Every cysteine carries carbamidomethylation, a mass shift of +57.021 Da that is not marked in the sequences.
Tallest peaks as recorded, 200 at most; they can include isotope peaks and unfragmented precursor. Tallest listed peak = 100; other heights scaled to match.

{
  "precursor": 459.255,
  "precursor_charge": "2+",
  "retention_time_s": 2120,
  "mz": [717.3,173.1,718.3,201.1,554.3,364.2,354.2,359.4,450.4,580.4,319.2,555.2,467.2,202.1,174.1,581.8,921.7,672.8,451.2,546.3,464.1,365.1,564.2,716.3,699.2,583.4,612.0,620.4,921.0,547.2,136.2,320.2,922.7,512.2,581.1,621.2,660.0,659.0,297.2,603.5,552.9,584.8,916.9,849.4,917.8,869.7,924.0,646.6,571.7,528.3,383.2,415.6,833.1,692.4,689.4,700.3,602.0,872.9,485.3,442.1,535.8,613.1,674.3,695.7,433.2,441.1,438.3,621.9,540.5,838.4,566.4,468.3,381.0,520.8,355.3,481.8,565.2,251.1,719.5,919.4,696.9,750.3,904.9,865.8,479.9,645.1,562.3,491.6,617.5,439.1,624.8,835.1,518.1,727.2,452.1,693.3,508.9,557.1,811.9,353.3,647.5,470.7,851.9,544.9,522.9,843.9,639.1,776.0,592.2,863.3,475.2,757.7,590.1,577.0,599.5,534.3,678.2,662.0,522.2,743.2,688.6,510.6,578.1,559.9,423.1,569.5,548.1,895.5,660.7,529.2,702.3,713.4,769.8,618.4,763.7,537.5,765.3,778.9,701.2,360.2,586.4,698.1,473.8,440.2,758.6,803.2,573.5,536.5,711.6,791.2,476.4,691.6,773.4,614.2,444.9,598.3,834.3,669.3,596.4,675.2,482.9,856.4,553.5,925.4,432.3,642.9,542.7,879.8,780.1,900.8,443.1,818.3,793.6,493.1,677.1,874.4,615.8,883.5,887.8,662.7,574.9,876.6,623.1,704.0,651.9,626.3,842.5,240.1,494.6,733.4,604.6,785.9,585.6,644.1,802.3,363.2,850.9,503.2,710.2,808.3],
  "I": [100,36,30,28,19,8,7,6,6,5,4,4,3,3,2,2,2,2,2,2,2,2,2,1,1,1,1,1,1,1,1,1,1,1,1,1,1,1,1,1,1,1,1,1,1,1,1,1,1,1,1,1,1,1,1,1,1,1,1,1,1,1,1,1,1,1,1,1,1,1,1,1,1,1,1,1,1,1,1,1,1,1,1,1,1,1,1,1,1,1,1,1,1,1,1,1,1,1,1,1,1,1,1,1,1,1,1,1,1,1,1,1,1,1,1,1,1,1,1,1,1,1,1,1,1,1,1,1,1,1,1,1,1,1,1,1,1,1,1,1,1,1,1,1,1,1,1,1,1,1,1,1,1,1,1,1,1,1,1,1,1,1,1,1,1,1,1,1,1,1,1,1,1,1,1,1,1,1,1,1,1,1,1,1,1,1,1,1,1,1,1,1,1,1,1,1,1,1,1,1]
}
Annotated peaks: y4 at 354.2; y5 +L at 467.2; y6 +S at 554.3; y7 +Y at 717.3; y7^2+ at 359.4; b2 +SL at 201.1; b3 +Y at 364.2; a2 at 173.1; y4 isotope at 355.3; b3 isotope at 365.1; y5 isotope at 468.3; y6 isotope at 555.2; y7 isotope at 718.3
Proposed sequence: SLYSLGGSK(+6.02), 99%
Mods: a heavy SILAC label on K9
Chemical formula: C34[13C]6H66N10O14
Calculated mass: 916.4961 Da
Backbone bonds with an ion: 4 of 8
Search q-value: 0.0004
Residues the ladder does not order: S1-L2, G6-K9

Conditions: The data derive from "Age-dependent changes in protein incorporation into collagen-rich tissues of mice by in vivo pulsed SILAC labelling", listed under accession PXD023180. Species sampled: Mus musculus. Sample details: treatment: pulsed SILAC heavy lysine diet. Proteins were digested with trypsin. The data were collected using CID fragmentation. Low-resolution MS/MS; allow 0.5 m/z on fragment masses.